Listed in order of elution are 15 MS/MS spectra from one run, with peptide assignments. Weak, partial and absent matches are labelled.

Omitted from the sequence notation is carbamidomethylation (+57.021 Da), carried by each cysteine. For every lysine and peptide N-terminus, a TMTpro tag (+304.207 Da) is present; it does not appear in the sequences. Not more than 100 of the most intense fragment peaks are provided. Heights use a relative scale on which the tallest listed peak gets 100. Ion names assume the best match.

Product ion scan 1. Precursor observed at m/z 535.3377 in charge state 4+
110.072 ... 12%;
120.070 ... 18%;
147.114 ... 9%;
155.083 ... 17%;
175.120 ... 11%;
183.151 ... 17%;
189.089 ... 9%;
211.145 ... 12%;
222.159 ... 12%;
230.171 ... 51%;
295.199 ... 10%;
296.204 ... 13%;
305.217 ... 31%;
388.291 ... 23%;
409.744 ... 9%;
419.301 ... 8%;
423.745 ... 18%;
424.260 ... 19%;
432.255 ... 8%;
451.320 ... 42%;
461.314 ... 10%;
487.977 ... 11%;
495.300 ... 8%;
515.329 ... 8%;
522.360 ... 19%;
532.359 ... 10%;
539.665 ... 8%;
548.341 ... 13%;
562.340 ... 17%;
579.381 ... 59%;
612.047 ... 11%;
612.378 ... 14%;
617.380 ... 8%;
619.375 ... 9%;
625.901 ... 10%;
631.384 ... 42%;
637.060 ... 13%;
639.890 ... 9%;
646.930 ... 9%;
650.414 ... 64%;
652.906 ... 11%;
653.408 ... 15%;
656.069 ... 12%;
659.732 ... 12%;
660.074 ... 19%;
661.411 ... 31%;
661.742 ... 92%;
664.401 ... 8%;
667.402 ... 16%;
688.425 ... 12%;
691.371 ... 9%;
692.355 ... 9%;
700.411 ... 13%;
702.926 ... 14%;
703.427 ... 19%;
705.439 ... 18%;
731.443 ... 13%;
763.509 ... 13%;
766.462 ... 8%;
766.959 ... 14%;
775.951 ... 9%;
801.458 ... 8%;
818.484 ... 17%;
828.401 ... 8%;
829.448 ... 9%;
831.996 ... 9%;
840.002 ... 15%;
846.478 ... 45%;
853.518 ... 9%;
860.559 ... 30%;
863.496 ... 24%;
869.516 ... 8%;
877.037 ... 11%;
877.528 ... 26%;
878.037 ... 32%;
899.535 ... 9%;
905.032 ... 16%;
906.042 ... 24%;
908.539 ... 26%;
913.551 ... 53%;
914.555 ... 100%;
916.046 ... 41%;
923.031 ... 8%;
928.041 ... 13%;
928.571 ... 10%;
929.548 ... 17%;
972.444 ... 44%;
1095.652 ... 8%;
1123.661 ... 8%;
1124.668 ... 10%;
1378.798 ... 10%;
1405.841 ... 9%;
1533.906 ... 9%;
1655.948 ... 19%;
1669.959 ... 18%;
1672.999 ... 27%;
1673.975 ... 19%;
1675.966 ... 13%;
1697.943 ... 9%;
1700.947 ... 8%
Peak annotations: cleaved tag 305.217, b5++ 423.745, y1 451.320, b1 461.314, b2-NH3 515.329, y2 522.360, b2 532.359, b10+++ 539.665, y3 579.381, GEK internal 619.375, b6-NH3++ 631.384, b6++ 639.890, y7++ 646.930, y4 650.414, b7++ 688.425, b4-NH3 700.411, y8-NH3++ 702.926, y8-NH3++ 13C 703.427, y9-NH3++ 731.443, y5 763.509, a5 818.484, b5-NH3 829.448, b5 846.478, y6 860.559
Match: RAQGEKPLAGAK, probability 0.99
Modified residues: only the fixed ones | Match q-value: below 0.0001

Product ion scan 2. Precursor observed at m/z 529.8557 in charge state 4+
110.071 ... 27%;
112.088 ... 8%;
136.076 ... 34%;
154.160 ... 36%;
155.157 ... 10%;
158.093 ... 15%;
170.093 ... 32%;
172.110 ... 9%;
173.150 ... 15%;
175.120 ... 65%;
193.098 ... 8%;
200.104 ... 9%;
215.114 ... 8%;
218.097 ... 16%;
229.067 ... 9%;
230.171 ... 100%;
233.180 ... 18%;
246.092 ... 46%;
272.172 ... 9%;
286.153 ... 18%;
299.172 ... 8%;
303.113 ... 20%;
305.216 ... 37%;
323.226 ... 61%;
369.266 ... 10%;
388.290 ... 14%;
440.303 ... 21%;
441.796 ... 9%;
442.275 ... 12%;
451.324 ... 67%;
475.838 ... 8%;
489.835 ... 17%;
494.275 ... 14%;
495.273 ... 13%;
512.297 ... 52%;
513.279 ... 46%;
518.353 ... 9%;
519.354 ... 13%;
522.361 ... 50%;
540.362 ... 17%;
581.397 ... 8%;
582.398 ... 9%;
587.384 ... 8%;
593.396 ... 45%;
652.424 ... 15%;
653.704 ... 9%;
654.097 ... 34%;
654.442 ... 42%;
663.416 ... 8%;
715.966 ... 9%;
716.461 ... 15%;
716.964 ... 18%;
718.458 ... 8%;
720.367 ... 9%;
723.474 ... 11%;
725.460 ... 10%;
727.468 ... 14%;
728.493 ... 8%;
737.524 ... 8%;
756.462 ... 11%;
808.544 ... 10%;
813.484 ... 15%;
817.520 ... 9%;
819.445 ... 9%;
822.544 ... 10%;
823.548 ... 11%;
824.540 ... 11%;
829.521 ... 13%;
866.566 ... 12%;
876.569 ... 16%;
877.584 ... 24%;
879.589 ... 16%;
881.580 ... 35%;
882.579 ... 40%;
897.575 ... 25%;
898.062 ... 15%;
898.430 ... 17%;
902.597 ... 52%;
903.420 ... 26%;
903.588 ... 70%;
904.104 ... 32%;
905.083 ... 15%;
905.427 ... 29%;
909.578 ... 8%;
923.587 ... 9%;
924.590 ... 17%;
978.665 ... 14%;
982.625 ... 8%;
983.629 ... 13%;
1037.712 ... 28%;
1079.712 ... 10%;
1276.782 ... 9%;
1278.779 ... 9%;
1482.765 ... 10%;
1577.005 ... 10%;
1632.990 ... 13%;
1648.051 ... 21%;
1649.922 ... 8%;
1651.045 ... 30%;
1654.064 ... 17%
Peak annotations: cleaved tag 305.216, b1++ 369.266, b3++ 440.303, y1 451.324, b4++ 489.835, y4++ 519.354, b5++ 540.362, b1 737.524, b2 808.544, b8-H2O++ 824.540, b3 879.589, b4 978.665, y4 1037.712, b5 1079.712
Match: KAAVTPGKK, probability 0.90
Modified residues: only the fixed ones | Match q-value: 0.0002 | Organism: Mus musculus

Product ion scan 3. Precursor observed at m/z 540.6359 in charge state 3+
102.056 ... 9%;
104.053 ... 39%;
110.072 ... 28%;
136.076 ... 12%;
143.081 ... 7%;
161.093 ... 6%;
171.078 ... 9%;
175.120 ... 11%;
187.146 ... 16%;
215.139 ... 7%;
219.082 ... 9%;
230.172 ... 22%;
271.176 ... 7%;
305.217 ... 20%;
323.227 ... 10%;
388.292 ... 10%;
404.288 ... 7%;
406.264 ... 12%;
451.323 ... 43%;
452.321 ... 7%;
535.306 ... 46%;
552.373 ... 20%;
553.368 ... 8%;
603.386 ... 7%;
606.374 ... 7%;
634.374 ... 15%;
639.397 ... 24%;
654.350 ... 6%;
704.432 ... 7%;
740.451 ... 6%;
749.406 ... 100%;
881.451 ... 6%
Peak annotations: immonium E 102.056, immonium M 104.053, cleaved tag 305.217, b1 406.264, y1 451.323, b2 535.306, y2 552.373, a3 606.374, b3 634.374, y3 639.397, y4 740.451, b4 749.406
Match: TEVDMTSTK, probability 0.99
Modified residues: only the fixed ones | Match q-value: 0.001 | Organism: Mus musculus

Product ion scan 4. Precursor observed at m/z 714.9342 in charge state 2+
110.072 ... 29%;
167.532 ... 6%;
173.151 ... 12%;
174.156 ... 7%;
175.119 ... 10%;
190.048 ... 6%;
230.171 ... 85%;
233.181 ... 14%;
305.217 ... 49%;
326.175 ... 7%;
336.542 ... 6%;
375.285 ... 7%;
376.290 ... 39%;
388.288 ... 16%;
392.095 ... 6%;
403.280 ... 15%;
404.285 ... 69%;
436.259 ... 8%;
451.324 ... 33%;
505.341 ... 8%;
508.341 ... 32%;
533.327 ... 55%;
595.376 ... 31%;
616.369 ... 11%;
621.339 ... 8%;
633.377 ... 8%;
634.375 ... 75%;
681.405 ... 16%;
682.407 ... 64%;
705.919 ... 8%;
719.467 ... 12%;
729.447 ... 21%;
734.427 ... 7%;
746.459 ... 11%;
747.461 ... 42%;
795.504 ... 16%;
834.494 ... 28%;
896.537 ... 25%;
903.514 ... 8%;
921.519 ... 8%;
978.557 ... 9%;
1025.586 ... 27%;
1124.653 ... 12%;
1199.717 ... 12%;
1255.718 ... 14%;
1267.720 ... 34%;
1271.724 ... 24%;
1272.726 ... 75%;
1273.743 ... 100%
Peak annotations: cleaved tag 305.217, a1 376.290, b1 404.285, y1 451.324, y2 508.341, b2 533.327, y3 595.376, b3-H2O 616.369, b3 634.375, y4 682.407, a4 719.467, b4-H2O 729.447, b4 747.461, b5 834.494, y6 896.537, b6-H2O 903.514, b6 921.519, b7 978.557, y7 1025.586
Match: VETISSGK, probability 0.99
Modified residues: only the fixed ones | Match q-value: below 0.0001 | Organism: Mus musculus

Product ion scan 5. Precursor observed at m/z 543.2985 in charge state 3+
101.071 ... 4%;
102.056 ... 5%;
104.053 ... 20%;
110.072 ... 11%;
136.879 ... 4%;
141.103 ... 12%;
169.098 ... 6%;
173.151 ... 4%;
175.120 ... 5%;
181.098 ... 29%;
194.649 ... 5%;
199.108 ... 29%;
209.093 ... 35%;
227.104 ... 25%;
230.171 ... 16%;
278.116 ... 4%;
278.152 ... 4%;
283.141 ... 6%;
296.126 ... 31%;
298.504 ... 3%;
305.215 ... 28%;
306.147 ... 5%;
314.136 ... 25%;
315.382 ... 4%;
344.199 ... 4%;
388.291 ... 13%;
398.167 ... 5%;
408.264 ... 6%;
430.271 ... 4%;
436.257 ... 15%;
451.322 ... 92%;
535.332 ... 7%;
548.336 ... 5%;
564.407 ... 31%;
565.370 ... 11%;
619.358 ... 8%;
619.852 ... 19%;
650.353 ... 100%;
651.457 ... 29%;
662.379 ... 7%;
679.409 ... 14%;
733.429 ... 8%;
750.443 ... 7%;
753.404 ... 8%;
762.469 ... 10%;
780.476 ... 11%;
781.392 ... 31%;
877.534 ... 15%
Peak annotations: immonium M 104.053, PA-CO internal 141.103, PA internal 169.098, PAN internal 283.141, cleaved tag 305.215, a1 408.264, b1 436.257, y1 451.322, y2-NH3 548.336, y2 565.370, b3 650.353, y3-NH3 662.379, y3 679.409, y4 750.443, a4 753.404, b4 781.392
Match: MVDMPANNK, probability 0.99
Modified residues: only the fixed ones | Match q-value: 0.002 | Organism: Mus musculus

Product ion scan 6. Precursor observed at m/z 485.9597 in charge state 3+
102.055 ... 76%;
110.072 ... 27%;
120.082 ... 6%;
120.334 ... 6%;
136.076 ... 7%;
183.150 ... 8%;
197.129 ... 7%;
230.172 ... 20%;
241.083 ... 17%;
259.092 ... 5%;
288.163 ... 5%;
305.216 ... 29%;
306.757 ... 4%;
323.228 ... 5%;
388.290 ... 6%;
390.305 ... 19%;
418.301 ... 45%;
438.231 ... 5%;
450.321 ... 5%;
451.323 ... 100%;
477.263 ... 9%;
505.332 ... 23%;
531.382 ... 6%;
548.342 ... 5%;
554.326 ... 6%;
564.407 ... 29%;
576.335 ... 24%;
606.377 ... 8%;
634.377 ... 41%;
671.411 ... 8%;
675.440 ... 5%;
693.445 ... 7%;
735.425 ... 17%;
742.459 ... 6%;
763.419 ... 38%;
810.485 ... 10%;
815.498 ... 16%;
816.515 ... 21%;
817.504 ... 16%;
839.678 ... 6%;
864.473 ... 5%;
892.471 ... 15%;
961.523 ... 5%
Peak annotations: immonium E 102.055, EE-H2O internal 241.083, EE internal 259.092, cleaved tag 305.216, a1 390.305, b1 418.301, y1 451.323, b2 505.332, y2 564.407, a3 606.377, b3 634.377, y3-H2O 675.440, y3 693.445, a4 735.425, b4 763.419, a5 864.473, b5 892.471
Match: LSEEELK, probability 0.50; else ISEEEIK, probability 0.50

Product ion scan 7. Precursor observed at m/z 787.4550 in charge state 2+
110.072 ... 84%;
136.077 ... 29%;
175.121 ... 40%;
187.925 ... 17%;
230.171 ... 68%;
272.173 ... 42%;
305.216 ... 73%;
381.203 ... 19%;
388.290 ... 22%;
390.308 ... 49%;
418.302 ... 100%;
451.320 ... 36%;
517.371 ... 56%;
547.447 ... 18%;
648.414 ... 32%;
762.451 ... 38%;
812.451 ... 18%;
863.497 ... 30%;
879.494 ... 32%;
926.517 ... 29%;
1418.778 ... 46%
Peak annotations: cleaved tag 305.216, a1 390.308, b1 418.302, y1 451.320, b2 517.371, b3 648.414, b4 762.451, y4 812.451, b5 863.497
Match: LVMNTMEK, probability 0.99
Modified residues: only the fixed ones | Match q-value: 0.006 | Organism: Mus musculus

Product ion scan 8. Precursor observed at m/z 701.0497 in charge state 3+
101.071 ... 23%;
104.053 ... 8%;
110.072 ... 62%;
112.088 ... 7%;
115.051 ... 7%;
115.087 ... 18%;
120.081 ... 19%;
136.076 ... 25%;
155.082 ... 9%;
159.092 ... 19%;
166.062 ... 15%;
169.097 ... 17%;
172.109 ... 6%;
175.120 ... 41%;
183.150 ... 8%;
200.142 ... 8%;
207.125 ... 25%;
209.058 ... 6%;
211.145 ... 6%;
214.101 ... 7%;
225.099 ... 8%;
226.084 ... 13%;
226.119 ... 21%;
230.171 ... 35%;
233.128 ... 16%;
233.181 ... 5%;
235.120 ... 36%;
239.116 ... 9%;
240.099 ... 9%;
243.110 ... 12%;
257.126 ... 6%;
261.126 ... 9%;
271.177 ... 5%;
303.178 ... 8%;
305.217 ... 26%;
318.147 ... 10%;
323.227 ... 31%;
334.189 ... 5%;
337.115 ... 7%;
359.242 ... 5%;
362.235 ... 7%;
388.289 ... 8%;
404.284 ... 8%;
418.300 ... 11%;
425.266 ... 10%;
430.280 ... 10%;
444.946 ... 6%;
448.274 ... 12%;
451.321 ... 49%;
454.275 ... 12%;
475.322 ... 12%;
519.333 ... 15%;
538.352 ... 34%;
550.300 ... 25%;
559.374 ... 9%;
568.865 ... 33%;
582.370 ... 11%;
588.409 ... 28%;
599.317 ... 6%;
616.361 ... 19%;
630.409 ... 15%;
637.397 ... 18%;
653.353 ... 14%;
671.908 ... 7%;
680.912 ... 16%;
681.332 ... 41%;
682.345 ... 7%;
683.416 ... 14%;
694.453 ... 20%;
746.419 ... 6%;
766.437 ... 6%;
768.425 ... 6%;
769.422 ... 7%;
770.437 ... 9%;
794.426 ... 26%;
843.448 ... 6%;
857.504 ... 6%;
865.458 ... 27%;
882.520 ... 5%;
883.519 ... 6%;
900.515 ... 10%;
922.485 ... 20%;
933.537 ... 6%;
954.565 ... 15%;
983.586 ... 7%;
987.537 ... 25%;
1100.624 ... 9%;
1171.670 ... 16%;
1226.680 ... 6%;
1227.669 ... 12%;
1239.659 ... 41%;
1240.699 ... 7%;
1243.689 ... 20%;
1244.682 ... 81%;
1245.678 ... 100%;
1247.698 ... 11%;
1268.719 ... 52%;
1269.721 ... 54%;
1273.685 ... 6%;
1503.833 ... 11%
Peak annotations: immonium Q 101.071, immonium M 104.053, immonium Y 136.076, cleaved tag 305.217, y1 451.321, y2 538.352, b2 550.300, a3 653.353, b3 681.332, y4 694.453, b4 794.426, y5 857.504, b5 865.458, b6 922.485, y6 954.565
Match: MNMLAGPQPYGVSK, probability 0.90
Modified residues: only the fixed ones | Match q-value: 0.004 | Organism: Mus musculus

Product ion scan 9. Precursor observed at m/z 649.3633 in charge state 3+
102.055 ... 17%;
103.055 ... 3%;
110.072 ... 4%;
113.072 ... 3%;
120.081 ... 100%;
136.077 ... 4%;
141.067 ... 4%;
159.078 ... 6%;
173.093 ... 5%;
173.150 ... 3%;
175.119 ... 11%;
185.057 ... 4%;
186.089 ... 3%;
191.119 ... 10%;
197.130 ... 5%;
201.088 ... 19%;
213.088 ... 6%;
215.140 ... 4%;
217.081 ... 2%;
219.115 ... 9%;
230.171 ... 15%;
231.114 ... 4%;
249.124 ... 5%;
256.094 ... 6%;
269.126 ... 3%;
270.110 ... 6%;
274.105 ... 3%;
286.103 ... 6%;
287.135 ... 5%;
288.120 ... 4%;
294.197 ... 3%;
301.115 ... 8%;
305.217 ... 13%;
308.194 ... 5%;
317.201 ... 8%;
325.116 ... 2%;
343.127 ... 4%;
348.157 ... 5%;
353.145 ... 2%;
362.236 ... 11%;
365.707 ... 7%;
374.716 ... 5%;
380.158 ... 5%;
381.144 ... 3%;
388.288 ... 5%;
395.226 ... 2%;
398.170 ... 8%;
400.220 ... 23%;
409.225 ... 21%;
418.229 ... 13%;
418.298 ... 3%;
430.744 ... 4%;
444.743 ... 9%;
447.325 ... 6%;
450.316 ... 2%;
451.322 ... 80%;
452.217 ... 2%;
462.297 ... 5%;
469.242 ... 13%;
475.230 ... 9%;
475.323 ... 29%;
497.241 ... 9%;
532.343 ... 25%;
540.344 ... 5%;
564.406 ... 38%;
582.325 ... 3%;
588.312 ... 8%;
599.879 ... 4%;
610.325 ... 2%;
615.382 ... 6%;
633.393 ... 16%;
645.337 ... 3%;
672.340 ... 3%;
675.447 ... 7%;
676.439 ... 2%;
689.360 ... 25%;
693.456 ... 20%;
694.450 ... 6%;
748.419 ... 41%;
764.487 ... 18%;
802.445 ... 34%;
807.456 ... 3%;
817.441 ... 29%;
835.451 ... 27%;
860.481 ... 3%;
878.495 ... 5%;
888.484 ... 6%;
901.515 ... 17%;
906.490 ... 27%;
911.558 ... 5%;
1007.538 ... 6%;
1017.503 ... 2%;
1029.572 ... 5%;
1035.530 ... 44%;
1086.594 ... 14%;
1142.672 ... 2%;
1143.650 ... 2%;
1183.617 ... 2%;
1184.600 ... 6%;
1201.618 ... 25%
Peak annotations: immonium E 102.055, immonium F 120.081, GT-H2O internal 141.067, GT internal 159.078, AE-CO internal 173.093, FA-CO internal 191.119, AE internal 201.088, TD internal 217.081, FA internal 219.115, GTD-H2O internal 256.094, SAE-H2O internal 270.110, GTD internal 274.105, SAE internal 288.120, cleaved tag 305.217, AEF internal 348.157, b1 362.236, a2 447.325, y1 451.322, b2 475.323, b3 532.343, y2 564.406, b4-H2O 615.382, b4 633.393, y3 693.456, b5 748.419, y4 764.487, a6 807.456, b6-H2O 817.441, b6 835.451, a7 878.495, b7-H2O 888.484, b7 906.490, y5 911.558, a8 1007.538, b8 1035.530
Match: GIGTDSAEFAELK, probability 0.99
Modified residues: only the fixed ones | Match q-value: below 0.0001 | Organism: Mus musculus

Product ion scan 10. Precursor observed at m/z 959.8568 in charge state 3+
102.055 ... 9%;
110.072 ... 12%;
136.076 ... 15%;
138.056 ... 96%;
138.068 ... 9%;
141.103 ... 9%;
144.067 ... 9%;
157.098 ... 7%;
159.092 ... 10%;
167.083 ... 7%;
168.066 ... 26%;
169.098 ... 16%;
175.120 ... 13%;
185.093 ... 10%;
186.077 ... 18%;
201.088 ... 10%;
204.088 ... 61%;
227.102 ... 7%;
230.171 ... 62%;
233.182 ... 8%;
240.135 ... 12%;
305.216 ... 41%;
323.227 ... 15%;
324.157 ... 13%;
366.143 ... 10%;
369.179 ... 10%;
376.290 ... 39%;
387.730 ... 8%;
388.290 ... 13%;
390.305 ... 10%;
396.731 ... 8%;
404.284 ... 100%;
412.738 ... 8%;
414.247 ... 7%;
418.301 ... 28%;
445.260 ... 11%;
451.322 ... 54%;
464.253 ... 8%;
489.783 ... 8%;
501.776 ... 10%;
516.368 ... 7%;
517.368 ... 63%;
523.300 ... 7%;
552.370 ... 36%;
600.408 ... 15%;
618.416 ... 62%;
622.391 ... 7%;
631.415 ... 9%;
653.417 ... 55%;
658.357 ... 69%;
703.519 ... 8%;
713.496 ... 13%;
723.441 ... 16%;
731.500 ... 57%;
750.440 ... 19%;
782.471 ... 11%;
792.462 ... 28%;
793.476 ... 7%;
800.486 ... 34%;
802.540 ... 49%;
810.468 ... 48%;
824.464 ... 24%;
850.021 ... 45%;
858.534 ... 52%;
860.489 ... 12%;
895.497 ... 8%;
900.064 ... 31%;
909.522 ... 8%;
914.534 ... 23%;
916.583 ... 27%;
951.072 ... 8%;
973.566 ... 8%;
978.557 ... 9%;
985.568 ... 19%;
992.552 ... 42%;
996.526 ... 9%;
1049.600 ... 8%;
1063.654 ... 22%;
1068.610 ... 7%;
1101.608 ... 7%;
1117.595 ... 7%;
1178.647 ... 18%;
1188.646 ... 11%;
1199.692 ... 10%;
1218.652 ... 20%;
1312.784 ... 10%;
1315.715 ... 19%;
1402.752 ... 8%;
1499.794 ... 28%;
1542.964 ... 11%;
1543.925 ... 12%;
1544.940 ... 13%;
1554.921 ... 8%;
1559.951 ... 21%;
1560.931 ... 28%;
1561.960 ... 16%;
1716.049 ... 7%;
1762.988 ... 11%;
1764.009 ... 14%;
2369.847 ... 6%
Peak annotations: immonium E 102.055, y1 175.120, PAA internal 240.135, cleaved tag 305.216, PPE internal 324.157, PAAE internal 369.179, a1 390.305, y8++ 412.738, y4 414.247, b1 418.301, b3 622.391, y13++ 658.357, b4 723.441, b5-H2O 792.462, b5 810.468, y8 824.464, y9 895.497, b7 978.557, y10 992.552, b8 1049.600, b9 1178.647, y12 1218.652, y13 1315.715, y14 1402.752, y15 1499.794
Match: LFGTSPAAEVTPSPPEPAPALEAPAR, probability 0.99
Modified residues: only the fixed ones | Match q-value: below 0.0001 | Organism: Mus musculus

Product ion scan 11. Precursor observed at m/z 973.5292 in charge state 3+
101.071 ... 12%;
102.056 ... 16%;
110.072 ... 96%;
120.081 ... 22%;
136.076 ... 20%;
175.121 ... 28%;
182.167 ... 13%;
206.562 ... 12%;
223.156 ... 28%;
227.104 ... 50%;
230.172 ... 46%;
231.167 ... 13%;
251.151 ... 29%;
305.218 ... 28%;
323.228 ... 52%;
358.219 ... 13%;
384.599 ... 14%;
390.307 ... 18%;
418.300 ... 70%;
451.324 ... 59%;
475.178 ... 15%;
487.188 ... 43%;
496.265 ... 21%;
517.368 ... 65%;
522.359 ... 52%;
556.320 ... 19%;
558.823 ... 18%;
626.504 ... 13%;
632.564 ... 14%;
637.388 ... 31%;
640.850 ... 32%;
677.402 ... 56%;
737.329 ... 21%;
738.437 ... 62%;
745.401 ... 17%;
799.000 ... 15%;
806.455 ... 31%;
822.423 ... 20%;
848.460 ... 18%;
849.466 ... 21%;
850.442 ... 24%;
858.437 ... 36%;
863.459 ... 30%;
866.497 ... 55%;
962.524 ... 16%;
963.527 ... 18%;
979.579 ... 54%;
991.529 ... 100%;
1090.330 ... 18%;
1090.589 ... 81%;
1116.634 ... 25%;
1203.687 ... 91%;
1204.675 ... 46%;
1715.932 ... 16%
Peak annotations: immonium Q 101.071, immonium E 102.056, immonium H 110.072, IH-CO internal 223.156, PE internal 227.104, IH internal 251.151, cleaved tag 305.218, a1 390.307, b1 418.300, y1 451.324, PEME internal 487.188, b2 517.368, y2 522.359, y7++ 558.823, y3 637.388, b3 677.402, PEMEIH internal 737.329, y4 738.437, y10++ 745.401, b4 806.455, y5-NH3 849.466, b5 863.459, y5 866.497, a6 963.527, y6 979.579, b6 991.529, b7 1090.589, y7 1116.634, b8 1203.687
Match: LVCEGQVLPEMEIHLQTDAK, probability 0.99
Modified residues: only the fixed ones | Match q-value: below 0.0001 | Organism: Mus musculus

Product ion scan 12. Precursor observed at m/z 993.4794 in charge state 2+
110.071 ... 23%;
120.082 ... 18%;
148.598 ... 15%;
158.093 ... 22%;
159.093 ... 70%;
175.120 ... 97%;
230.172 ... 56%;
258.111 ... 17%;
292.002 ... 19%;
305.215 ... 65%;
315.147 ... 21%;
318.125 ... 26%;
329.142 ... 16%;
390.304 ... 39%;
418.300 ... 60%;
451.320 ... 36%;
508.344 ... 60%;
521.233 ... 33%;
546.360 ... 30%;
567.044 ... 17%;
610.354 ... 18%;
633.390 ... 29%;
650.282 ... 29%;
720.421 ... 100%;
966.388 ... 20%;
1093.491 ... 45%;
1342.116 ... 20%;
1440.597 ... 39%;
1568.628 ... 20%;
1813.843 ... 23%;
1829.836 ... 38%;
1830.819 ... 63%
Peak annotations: y1-NH3 158.093, immonium W 159.093, y1 175.120, cleaved tag 305.215, y2-NH3 318.125, a1 390.304, b1 418.300, y3 521.233, b2 546.360, b3 633.390, y4 650.282, y8 1093.491, y11 1440.597
Match: LQSMESQVEEWCR, probability 0.99
Modified residues: only the fixed ones | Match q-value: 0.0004 | Organism: Mus musculus

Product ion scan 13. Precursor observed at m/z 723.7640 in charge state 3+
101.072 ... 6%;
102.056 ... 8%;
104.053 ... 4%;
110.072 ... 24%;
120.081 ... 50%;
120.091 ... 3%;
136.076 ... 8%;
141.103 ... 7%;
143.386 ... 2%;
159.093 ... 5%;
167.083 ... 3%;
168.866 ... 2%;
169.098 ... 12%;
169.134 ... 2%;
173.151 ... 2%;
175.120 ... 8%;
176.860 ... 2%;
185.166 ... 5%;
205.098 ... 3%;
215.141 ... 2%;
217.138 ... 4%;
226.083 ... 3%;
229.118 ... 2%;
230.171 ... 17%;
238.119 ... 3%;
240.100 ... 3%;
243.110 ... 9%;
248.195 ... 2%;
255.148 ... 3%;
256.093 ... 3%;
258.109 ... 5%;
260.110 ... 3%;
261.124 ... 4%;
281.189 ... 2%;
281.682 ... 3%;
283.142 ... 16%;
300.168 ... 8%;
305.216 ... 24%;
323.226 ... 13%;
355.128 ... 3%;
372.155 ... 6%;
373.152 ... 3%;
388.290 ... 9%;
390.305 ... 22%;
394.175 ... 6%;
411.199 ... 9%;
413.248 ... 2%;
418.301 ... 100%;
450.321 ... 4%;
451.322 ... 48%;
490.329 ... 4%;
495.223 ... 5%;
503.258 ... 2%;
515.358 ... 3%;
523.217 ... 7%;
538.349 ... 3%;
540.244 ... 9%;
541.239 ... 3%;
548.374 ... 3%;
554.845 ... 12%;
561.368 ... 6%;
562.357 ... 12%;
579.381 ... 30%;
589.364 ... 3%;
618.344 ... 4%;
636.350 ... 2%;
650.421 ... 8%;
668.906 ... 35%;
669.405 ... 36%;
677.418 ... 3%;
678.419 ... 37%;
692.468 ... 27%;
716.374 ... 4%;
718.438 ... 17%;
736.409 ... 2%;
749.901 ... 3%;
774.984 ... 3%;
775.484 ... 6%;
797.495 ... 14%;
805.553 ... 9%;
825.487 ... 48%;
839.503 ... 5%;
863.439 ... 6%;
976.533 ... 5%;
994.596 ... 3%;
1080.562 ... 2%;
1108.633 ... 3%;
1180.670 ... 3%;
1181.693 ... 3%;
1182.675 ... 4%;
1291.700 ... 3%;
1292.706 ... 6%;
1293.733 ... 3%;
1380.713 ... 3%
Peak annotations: immonium Q 101.072, immonium E 102.056, immonium F 120.081, immonium Y 136.076, PA-CO internal 141.103, PA internal 169.098, QE-H2O internal 240.100, NQ internal 243.110, QE internal 258.109, PY internal 261.124, y2-NH3++ 281.682, PAN internal 283.142, cleaved tag 305.216, NQE internal 372.155, a1 390.305, PANQ internal 411.199, b1 418.301, y1 451.322, b2 515.358, PANQE internal 540.244, y2-H2O 561.368, y2-NH3 562.357, y2 579.381, a3 650.421, b3 678.419, y3 692.468, a4 797.495, y4 805.553, b4 825.487
Match: IPYFPANQEILQK, probability 0.90
Modified residues: only the fixed ones | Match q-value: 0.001 | Organism: Mus musculus

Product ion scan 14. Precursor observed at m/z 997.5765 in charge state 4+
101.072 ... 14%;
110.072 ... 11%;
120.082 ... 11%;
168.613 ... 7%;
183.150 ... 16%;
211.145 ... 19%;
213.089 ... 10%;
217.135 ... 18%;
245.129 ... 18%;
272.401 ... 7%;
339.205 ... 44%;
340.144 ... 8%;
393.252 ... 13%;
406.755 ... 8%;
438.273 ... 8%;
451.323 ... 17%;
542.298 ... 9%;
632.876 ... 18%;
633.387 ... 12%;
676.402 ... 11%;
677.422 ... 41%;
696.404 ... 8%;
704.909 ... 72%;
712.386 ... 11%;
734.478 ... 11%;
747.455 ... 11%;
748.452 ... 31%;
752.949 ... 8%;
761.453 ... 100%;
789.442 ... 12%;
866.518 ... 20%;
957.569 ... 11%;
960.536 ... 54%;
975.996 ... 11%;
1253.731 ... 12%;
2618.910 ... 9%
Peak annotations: immonium Q 101.072, immonium F 120.082, IP-CO internal 183.150, IP internal 211.145, DP internal 213.089, PF-CO internal 217.135, PF internal 245.129, y3++ 339.205, PLQV internal 438.273, y1 451.323, b7++ 632.876, b8++ 676.402, y3 677.422, b9-NH3++ 696.404, b9++ 704.909, y4 748.452, b10-NH3++ 752.949, b10++ 761.453, b12++ 866.518, b14-H2O++ 957.569, y6 960.536
Match: KGGQAVDSGIPLLSVSDPFIPLQVPDAPEK, probability 0.90
Modified residues: only the fixed ones | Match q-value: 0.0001 | Organism: Mus musculus

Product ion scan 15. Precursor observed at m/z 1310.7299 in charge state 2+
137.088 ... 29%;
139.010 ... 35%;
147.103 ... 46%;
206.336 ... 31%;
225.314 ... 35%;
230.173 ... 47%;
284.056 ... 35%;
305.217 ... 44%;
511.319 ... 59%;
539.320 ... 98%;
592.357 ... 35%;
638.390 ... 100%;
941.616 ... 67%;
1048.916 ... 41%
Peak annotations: a2 511.319, b2 539.320, b3 638.390, y9 941.616
Match: SFVPNMIGGASQADLAVLVISAR, probability 0.60; else anything else, probability 0.40

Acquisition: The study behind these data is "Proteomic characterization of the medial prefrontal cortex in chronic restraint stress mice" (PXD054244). The sample was prepared from Mus musculus. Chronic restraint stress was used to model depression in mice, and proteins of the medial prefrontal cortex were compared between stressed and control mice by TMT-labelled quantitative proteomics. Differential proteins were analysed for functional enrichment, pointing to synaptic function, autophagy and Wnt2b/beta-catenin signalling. Experimental condition: material: medial prefrontal cortex. The proteins were cleaved with trypsin. Analysis was carried out on Orbitrap Fusion Lumos.